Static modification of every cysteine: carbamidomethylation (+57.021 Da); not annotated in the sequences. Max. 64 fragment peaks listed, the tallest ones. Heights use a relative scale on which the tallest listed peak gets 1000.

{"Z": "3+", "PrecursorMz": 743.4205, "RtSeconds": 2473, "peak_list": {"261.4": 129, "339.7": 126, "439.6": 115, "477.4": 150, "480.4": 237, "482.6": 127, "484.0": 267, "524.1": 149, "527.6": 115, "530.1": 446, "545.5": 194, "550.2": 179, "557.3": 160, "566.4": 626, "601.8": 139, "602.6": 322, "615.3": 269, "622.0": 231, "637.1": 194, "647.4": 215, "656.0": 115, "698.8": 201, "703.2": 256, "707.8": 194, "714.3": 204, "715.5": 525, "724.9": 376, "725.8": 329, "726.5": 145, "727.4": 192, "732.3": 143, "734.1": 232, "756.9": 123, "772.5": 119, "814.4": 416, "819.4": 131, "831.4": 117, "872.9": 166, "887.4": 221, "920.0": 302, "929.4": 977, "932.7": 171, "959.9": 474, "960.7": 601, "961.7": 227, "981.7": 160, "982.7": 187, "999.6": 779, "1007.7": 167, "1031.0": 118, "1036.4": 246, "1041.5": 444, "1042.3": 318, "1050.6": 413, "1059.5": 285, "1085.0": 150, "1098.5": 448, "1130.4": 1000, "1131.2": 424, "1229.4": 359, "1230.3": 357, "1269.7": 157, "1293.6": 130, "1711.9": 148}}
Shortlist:
* RVDIPSYEVAVGQVIGLREK | 0.99
Formula: C99H166N28O30
Error: +3.2 ppm
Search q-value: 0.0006
Source protein: Small ribosomal subunit protein uS4 (rpsD, A0A2T5IR70)
Order not fixed by the main ion series: V2-D3, P5-Y7, E8-V9, G12-Q13, L17-E19
Marked peaks: 545.5 [y4]; 602.6 [y5 +G]; 715.5 [y6 +I]; 814.4 [y7 +V]; 999.6 [y9 +GQ]; 1098.5 [y10 +V]; 872.9 [y16(2+)]; 929.4 [y17(2+) +I]; 1036.4 [y19(2+) +VD]; 831.4 [b7]; 1059.5 [b9 +EV]; 530.1 [b9(2+)]; 1130.4 [b10 +A]; 1229.4 [b11 +V]; 615.3 [b11(2+)]; 707.8 [b13(2+) +GQ]; 1041.5 [b19(2+)]; 698.8 [b13-H2O(2+)]; 550.2 [y10(2+) or y15(3+)]; 1131.2 [b10 M+1]

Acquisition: Sample: Trichococcus patagoniensis. Recorded for this sample: strain: DSM 18806T; material: cells; treatment: growth at 0 °C; extract: French press lysate, in-gel tryptic digest; fraction: gel slice d. Proteolysis: trypsin. The spectra come from LTQ Orbitrap, and fragmentation was by CID. The fragment scans are low resolution (about ±0.5 m/z).